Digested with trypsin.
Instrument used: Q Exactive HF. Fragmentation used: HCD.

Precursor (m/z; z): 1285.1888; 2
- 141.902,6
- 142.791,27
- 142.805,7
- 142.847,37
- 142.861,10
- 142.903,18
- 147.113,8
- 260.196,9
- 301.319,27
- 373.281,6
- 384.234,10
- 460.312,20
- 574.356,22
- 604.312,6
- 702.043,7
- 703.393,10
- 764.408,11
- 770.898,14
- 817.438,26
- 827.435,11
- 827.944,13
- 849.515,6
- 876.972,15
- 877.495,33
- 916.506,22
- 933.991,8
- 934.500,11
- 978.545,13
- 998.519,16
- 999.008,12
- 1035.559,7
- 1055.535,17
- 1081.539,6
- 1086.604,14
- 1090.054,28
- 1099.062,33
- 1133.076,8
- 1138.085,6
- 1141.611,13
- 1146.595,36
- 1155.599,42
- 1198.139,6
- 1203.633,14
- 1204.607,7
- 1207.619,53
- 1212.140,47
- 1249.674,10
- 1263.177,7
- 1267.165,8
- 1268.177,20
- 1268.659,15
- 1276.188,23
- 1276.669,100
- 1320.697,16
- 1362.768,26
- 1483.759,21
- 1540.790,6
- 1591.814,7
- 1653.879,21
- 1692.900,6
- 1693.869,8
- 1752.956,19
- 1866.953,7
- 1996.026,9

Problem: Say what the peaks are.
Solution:
ion	m/z
y1 +K	147.113
y2 +I	260.196
y3 +L	373.281
y4 +S	460.312
y5 +N	574.356
y6 +E	703.393
y7 +N	817.438
y8 +V	916.506
y10 +GI	1086.604
y11 +Y	1249.674
y12 +I	1362.768
y15 +GGD	1591.814
y16 +T	1692.900
b3 +NLR	384.234
b7	764.408
b8 +I	877.495
b9 +T	978.545
b10 +G	1035.559
b12 +GD	1207.619
b12 2+	604.312
b13 +I	1320.697
b14 +Y	1483.759
b15 +G	1540.790
b15 2+	770.898
b16 +I	1653.879
b16 2+	827.435
b17 +V	1752.956
b17 2+	876.972
b18 +N	1866.953
b18 2+	933.991
b19 +E	1996.026
b19 2+	998.519
b20 2+ +N	1055.535
b21 2+ +S	1099.062
b22 2+ +L	1155.599
b23 2+ +I	1212.140
b21-H2O 2+	1090.054
b22-H2O 2+	1146.595
b23-NH3 2+	1203.633
prec-H2O 2+	1276.188
prec-NH3 2+	1276.669
b18 2+ isotope	934.500

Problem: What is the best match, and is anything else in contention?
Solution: NLRVGSHITGGDIYGIVNENSLIK (very high)

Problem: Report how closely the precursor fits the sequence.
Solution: Expected m/z 1285.1903; deviation -1.1 ppm.

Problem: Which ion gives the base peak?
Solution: m/z 1276.669: prec-NH3 2+, the whole peptide after loss of ammonia.